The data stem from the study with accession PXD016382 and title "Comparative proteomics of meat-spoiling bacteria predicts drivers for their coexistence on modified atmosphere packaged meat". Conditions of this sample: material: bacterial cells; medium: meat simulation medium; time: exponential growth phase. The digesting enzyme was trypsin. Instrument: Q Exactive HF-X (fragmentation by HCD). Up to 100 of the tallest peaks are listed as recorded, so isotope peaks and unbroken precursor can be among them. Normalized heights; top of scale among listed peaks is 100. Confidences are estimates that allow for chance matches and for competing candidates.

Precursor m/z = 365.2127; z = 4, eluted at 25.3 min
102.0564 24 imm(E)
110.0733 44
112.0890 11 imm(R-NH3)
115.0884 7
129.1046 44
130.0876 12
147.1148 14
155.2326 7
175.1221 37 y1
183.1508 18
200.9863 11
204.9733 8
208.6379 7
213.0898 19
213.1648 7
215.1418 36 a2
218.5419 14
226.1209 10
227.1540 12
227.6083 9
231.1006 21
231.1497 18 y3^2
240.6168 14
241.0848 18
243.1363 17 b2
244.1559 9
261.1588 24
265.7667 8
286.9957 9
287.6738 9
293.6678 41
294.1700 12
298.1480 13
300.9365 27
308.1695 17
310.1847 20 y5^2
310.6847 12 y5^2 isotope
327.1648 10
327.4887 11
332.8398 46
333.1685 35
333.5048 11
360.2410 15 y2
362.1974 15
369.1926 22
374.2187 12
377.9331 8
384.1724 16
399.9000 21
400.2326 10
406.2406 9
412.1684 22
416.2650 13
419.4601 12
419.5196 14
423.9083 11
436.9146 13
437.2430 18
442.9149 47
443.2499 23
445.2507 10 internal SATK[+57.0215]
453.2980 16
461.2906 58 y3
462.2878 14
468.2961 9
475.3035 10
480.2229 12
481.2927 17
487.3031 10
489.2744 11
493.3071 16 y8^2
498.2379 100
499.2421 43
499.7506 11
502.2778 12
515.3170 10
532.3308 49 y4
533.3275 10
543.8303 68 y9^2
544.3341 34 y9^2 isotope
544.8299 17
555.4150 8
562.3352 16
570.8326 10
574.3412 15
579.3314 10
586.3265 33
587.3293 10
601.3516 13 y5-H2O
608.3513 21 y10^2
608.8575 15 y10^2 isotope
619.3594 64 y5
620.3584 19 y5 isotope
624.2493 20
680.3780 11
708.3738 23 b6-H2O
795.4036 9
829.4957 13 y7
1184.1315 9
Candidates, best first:
- IEETRPLSATK[+57.0215]R [probable, 90%]
Theoretical neutral mass: 1456.7998 Da
Error: +15.0 ppm
Bond coverage: 9 of 11
Observed mass: 1456.822 Da